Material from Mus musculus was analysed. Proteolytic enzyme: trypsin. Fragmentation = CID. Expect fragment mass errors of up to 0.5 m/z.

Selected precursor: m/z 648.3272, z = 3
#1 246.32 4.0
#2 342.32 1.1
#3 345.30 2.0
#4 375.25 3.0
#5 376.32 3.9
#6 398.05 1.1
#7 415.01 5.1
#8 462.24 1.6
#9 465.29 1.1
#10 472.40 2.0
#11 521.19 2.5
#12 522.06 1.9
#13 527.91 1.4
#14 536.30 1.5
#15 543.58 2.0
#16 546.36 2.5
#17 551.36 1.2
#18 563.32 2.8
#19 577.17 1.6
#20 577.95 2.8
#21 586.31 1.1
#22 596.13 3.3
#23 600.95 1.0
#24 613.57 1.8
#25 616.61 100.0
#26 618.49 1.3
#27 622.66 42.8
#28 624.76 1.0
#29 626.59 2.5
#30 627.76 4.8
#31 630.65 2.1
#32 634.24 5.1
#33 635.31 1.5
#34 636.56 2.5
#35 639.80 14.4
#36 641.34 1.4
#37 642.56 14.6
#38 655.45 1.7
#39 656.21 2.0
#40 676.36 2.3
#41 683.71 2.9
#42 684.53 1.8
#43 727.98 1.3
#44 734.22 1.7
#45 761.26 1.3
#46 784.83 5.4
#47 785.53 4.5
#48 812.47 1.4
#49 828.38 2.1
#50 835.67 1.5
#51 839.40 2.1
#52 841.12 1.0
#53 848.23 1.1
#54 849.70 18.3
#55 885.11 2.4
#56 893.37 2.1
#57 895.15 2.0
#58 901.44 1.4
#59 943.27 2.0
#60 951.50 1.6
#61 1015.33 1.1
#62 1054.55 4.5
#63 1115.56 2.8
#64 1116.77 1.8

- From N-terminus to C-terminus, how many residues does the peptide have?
  Length: 16 residues.

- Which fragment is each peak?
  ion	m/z
y3	375.25
y6	634.24
y7	828.38
y8	943.27
b9	1115.56
b14++	849.70
b15++	885.11
prec-H2O+++	642.56
y6 isotope	635.31

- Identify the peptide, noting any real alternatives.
    [TMT6plex]-EALLSSAVDH[Carbamidomethyl]GSDEAR (confidence 0.90)

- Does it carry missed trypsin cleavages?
  It has none.

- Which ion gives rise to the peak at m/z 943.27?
  At m/z 943.27 the ion is y8, which denotes the last 8 residues (DHGSDEAR), charge 1+.